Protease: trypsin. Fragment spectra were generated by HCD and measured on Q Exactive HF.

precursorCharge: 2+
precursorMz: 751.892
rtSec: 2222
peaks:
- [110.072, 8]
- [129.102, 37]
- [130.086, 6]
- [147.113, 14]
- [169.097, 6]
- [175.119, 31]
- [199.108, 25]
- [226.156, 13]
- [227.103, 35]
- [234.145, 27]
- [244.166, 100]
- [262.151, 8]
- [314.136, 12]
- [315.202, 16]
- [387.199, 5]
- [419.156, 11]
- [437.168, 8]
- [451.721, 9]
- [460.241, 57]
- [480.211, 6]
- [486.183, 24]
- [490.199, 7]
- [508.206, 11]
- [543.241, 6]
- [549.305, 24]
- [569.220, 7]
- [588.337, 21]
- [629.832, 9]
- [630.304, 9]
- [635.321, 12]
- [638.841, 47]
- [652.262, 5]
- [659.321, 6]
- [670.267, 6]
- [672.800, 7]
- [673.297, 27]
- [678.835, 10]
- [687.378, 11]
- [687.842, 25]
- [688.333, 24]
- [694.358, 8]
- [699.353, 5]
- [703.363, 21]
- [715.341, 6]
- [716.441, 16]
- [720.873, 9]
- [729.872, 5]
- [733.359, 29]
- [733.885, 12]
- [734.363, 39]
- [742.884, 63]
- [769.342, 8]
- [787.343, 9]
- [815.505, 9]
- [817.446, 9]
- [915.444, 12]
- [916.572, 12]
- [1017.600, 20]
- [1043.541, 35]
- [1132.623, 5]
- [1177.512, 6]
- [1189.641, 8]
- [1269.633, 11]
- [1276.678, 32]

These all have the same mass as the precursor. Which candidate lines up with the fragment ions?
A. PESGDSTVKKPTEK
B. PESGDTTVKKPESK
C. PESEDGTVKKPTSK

Pick B, PESGDTTVKKPESK. Ion types: b and y; matched: 11 for A, 20 for B and 11 for C.

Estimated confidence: 0.99
Peak annotations: 129.10 y1-H2O | 130.09 y1-NH3 | 147.11 y1 | 199.11 a2 | 226.16 internal-KP | 227.10 b2 | 234.15 y2 | 314.14 b3 | 460.24 y4 | 486.18 b5 | 569.22 b6-H2O | 588.34 y5 | 629.83 y12-H2O^2+ | 635.32 b12^2+ | 638.84 y12^2+ | 670.27 b7-H2O | 678.84 b13^2+ | 694.36 y13-H2O^2+ | 703.36 y13^2+ | 742.88 precursor-H2O^2+ | 769.34 b8-H2O | 787.34 b8 | 815.51 y7 | 915.44 b9 | 1017.60 y9 | 1043.54 b10 | 1132.62 y10 | 1189.64 y11 | 1269.63 b12 | 1276.68 y12